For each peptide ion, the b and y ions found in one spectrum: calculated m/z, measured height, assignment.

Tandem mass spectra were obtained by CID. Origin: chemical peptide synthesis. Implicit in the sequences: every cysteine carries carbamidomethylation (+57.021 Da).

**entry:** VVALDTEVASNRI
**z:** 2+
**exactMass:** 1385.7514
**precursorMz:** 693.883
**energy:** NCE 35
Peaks
  199.144: 2 "b2"
  270.181: 7 "b3"
  288.203: 3 "y2"
  383.265: 6 "b4"
  402.246: 11 "y3"
  445.241: 1 "y8^2"
  489.278: 46 "y4"
  498.292: 8 "b5"
  559.296: 2 "y10^2"
  560.315: 42 "y5"
  594.815: 10 "y11^2"
  599.340: 6 "b6"
  628.336: 100 "b12^2"
  644.349: 4 "y12^2"
  659.383: 27 "y6"
  728.383: 17 "b7"
  788.426: 11 "y7"
  827.451: 25 "b8"
  889.474: 17 "y8"
  898.488: 31 "b9"
  985.520: 7 "b10"
  1004.501: 24 "y9"
  1099.563: 4 "b11"
  1117.585: 9 "y10"
  1188.622: 19 "y11"
$$$$

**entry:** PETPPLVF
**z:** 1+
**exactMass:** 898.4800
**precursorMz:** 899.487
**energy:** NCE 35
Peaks
  425.203: 2 "b4"
  475.292: 3 "y4"
  572.344: 67 "y5"
  635.340: 12 "b6"
  673.392: 22 "y6"
  734.408: 100 "b7"
$$$$

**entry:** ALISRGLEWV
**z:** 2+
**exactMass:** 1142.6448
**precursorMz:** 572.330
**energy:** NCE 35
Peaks
  185.128: 4 "b2"
  298.213: 11 "b3"
  304.166: 39 "y2"
  385.245: 2 "b4"
  420.751: 2 "b8^2"
  433.208: 14 "y3"
  480.269: 29 "y8^2"
  513.790: 100 "b9^2"
  541.346: 11 "b5"
  546.292: 1 "y4"
  598.367: 2 "b6"
  603.314: 3 "y5"
  711.451: 42 "b7"
  759.415: 4 "y6"
  840.494: 90 "b8"
  846.447: 16 "y7"
  959.531: 12 "y8"
  1026.573: 10 "b9"
$$$$

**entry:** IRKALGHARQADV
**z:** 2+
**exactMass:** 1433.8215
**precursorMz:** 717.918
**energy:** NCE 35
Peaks
  398.287: 3 "b3"
  432.209: 2 "y4"
  502.317: 2 "b9^2"
  566.346: 1 "b10^2"
  582.409: 2 "b5"
  583.325: 2 "y11^2"
  588.310: 5 "y5"
  601.865: 1 "b11^2"
  639.430: 2 "b6"
  659.347: 100 "y6"
  661.376: 3 "y12^2"
  847.526: 1 "b8"
  1037.549: 3 "y10"
  1165.644: 3 "y11"
$$$$

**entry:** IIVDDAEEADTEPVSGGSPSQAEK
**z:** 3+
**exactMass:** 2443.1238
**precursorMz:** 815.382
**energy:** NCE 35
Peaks
  326.244: 3 "b3"
  330.172: 5 "y6^2"
  347.193: 6 "y3"
  373.688: 2 "y7^2"
  402.198: 3 "y8^2"
  430.709: 2 "y9^2"
  441.271: 6 "b4"
  474.225: 6 "y10^2"
  475.251: 6 "y4"
  523.759: 7 "y11^2"
  556.298: 8 "b5"
  562.283: 9 "y5"
  572.286: 100 "y12^2"
  627.335: 12 "b6"
  636.807: 9 "y13^2"
  659.336: 57 "y6"
  687.331: 14 "y14^2"
  744.844: 49 "y15^2"
  746.368: 23 "y7"
  756.377: 17 "b7"
  780.363: 24 "y16^2"
  803.389: 60 "y8"
  844.884: 14 "y17^2"
  860.411: 55 "y9"
  885.420: 22 "b8"
  909.405: 4 "y18^2"
  944.924: 12 "y19^2"
  947.443: 60 "y10"
  956.457: 19 "b9"
  1002.437: 10 "y20^2"
  1046.511: 12 "y11"
  1059.951: 14 "y21^2"
  1071.484: 25 "b10"
  1109.485: 32 "y22^2"
  1143.564: 33 "y12"
  1166.027: 3 "y23^2"
  1172.532: 16 "b11"
  1272.607: 4 "y13"
  1301.574: 79 "b12"
  1488.681: 1 "y15"
  1497.696: 6 "b14"
$$$$

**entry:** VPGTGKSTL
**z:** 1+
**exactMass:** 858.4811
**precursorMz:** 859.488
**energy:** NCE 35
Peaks
  355.198: 6 "b4"
  412.219: 8 "b5"
  448.277: 10 "y4"
  505.298: 17 "y5"
  540.314: 100 "b6"
  606.346: 16 "y6"
  627.346: 27 "b7"
  663.367: 78 "y7"
  728.394: 57 "b8"
  760.420: 90 "y8"
$$$$

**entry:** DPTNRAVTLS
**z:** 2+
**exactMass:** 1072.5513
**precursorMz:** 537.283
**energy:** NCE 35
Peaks
  219.134: 4 "y2"
  320.182: 11 "y3"
  419.250: 7 "y4"
  428.178: 9 "b4"
  431.243: 2 "y8^2"
  479.769: 3 "y9^2"
  484.762: 100 "b9^2"
  490.287: 2 "y5"
  584.279: 2 "b5"
  646.388: 1 "y6"
  655.316: 4 "b6"
  754.384: 43 "b7"
  760.431: 2 "y7"
  855.432: 16 "b8"
  968.516: 2 "b9"
$$$$

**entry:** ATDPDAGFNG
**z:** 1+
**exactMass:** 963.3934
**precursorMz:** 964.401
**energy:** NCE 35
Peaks
  465.209: 7 "y5"
  500.199: 3 "b5"
  571.236: 29 "b6"
  628.257: 18 "b7"
  677.289: 77 "y7"
  775.326: 100 "b8"
  792.316: 23 "y8"
  889.369: 49 "b9"
$$$$

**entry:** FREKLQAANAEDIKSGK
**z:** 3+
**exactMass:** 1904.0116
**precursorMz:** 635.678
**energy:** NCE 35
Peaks
  204.134: 5 "y2"
  266.676: 4 "y5^2"
  281.161: 1 "b4^2"
  291.166: 36 "y3"
  304.177: 10 "b2"
  324.190: 1 "y6^2"
  337.703: 6 "b5^2"
  388.711: 2 "y7^2"
  401.732: 24 "b6^2"
  419.261: 19 "y4"
  424.230: 10 "y8^2"
  433.219: 12 "b3"
  437.251: 27 "b7^2"
  472.769: 44 "b8^2"
  481.251: 13 "y9^2"
  516.770: 6 "y10^2"
  529.791: 32 "b9^2"
  532.345: 69 "y5"
  552.288: 14 "y11^2"
  561.314: 31 "b4"
  565.309: 33 "b10^2"
  616.318: 12 "y12^2"
  629.831: 4 "b11^2"
  647.372: 31 "y6"
  672.859: 20 "y13^2"
  674.398: 19 "b5"
  687.344: 100 "b12^2"
  736.907: 7 "y14^2"
  743.886: 30 "b13^2"
  776.415: 75 "y7"
  801.428: 14 "y15^2"
  802.457: 39 "b6"
  807.934: 32 "b14^2"
  847.452: 73 "y8"
  851.450: 21 "b15^2"
  873.494: 25 "b7"
  879.960: 42 "b16^2"
  944.531: 40 "b8"
  961.495: 76 "y9"
  1032.532: 32 "y10"
  1058.574: 6 "b9"
  1103.569: 19 "y11"
  1129.611: 2 "b10"
  1258.654: 2 "b11"
  1373.681: 5 "b12"
  1486.765: 1 "b13"
$$$$